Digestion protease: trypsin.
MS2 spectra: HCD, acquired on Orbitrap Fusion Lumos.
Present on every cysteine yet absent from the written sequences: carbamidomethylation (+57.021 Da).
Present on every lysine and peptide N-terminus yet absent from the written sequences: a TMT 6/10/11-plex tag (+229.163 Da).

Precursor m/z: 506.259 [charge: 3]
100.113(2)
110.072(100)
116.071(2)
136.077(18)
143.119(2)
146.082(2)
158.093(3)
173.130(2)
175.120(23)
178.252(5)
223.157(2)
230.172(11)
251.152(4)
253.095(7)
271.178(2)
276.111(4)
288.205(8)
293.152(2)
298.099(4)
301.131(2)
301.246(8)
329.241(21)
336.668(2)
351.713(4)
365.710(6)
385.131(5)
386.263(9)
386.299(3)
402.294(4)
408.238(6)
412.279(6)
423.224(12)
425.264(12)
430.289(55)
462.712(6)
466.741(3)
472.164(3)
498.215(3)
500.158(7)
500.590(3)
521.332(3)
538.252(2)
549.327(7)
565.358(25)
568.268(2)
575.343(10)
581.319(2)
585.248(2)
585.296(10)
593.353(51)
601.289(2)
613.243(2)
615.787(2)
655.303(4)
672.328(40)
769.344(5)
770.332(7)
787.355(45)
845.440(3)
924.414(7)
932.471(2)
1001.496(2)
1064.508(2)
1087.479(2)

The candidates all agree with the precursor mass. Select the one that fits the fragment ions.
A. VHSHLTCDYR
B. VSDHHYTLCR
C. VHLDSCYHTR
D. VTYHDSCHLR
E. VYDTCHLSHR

Select D (VTYHDSCHLR).

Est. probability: 0.99
Marked peaks:
y1	175.120
y2	288.205
y3	425.264
y4	585.296
y4(2+)	293.152
y5	672.328
y5(2+)	336.668
y6	787.355
y7	924.414
y7(2+)	462.712
y8	1087.479
b1	329.241
b2	430.289
b3	593.353
b4(2+)	365.710
b5	845.440
b5(2+)	423.224
b6	932.471
b6(2+)	466.741
y1-NH3	158.093
y2-NH3	271.178
y3-NH3	408.238
y4-NH3	568.268
y5-NH3	655.303
y6-H2O	769.344
y6-NH3	770.332
b2-H2O	412.279
b3-H2O	575.343
a1	301.246
a2	402.294
a3	565.358
internal-HL-CO	223.157
internal-HL	251.152
internal-HD	253.095
internal-CH	298.099
internal-YH	301.131
internal-SCH	385.131
internal-SCHL	498.215
internal-HDSC	500.158
immonium H	110.072
immonium Y	136.077
cleaved tag	230.172